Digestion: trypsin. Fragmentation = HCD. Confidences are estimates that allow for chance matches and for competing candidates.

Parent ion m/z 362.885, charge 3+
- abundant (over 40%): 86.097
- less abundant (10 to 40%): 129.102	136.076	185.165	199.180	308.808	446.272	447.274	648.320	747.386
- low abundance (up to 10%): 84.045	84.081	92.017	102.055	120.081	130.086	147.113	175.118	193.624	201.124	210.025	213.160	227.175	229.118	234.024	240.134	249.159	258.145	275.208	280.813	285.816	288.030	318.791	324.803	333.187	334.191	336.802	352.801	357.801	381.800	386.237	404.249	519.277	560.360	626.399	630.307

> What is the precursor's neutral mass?
It comes to 1085.633 Da, via (m/z − 1.00728) × 3.

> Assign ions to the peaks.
[(84.045, "imm E-18"), (84.081, "imm K-17"), (86.097, "imm L/I"), (102.055, "imm E"), (129.102, "y1-18"), (130.086, "y1-17"), (147.113, "y1"), (185.165, "internal-IV-28"), (193.624, "y3-18(2+)"), (199.180, "a2"), (201.124, "internal-VE-28"), (213.160, "internal-IV"), (227.175, "b2"), (229.118, "internal-VE"), (240.134, "internal-EK-18"), (258.145, "internal-EK"), (275.208, "y2"), (386.237, "y3-18"), (404.249, "y3"), (519.277, "y4"), (630.307, "y5-18"), (648.320, "y5"), (747.386, "y6")]

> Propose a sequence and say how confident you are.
{"ILIVEDEKK": "very high"}